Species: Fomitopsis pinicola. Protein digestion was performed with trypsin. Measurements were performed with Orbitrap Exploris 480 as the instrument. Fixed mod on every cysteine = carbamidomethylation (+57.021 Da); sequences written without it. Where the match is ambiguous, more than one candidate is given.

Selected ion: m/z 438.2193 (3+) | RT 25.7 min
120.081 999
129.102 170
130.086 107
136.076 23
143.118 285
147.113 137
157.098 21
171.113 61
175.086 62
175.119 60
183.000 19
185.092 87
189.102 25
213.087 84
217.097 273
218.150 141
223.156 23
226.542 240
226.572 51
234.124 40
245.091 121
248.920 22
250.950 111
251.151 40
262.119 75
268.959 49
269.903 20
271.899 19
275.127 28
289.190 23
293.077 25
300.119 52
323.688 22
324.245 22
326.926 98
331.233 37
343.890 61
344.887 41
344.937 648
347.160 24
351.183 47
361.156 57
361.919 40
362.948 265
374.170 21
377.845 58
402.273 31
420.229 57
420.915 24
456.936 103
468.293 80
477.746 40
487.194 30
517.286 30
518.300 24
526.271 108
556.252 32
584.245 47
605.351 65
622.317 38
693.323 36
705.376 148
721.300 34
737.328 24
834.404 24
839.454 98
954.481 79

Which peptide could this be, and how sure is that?
FNPDSFHHLAK (prob. 99%)

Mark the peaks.
120.08 (Imm-F); 129.10 (y1-H2O); 218.15 (y2); 147.11 (y1); 245.09 (b2-NH3); 526.27 (y9++); 130.09 (y1-NH3); 839.45 (y7); 468.29 (y4); 954.48 (y8); 262.12 (b2); 605.35 (y5); 420.23 (y7++); 300.12 (internal PDS); 351.18 (y9+++); 584.25 (internal PDSFH); 234.12 (a2); 477.75 (y8++); 331.23 (y3); 487.19 (internal DSFH)